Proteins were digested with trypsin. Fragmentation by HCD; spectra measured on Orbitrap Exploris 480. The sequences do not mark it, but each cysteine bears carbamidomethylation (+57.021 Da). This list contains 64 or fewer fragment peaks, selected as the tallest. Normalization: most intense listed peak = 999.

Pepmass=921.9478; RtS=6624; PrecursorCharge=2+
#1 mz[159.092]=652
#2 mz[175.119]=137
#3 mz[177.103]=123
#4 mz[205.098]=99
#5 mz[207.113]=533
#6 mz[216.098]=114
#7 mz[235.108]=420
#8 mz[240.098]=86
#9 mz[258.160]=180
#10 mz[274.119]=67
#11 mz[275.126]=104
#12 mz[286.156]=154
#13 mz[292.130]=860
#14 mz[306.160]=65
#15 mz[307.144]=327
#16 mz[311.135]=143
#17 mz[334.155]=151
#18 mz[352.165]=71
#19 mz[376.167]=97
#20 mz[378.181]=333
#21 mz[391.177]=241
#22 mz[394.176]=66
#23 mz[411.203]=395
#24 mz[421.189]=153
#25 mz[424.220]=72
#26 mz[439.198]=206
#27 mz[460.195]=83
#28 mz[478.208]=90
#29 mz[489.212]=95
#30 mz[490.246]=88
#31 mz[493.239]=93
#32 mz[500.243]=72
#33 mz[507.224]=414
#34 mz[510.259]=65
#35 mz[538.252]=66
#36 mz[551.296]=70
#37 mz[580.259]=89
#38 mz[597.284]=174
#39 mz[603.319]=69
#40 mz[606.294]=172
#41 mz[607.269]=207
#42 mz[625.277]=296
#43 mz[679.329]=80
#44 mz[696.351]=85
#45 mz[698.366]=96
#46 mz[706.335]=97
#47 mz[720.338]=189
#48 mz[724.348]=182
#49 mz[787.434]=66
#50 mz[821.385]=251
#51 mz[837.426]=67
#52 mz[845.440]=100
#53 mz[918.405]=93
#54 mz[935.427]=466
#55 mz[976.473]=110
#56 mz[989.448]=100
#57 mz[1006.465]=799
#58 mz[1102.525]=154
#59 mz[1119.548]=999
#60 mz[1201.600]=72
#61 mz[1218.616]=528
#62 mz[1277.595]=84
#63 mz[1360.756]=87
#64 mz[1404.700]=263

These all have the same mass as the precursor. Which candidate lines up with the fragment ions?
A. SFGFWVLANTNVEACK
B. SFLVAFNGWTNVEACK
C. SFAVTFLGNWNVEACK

Choose A, SFGFWVLANTNVEACK. Matched fragment ions of the b and y series: 17 for A, 7 for B and 6 for C.

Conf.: 0.99
Matched peaks: y10 1119.548, b3 292.130, y9 1006.465, W immonium 159.092, a2 207.113, y11 1218.616, y8 935.427, b2 235.108, y4 507.224, a4 411.203, y3 378.181, y2 307.144, b5 625.277, y12 1404.700, y7 821.385, int. GFW 391.177, b5-H2O 607.269, b4 439.198, y6 720.338, b6 724.348, int. WV-CO 258.160, a5 597.284, y5 606.294, int. WV 286.156, y10-NH3 1102.525, b4-H2O 421.189, int. FW 334.155, int. FG-CO 177.103, int. NT 216.098, int. FG 205.098, b6-H2O 706.335, y4-H2O 489.212, y8-NH3 918.405, int. GFWV 490.246, a6 696.351, y11-NH3 1201.600, int. FGF 352.165, b7 837.426, b3-H2O 274.119, int. FW-CO 306.160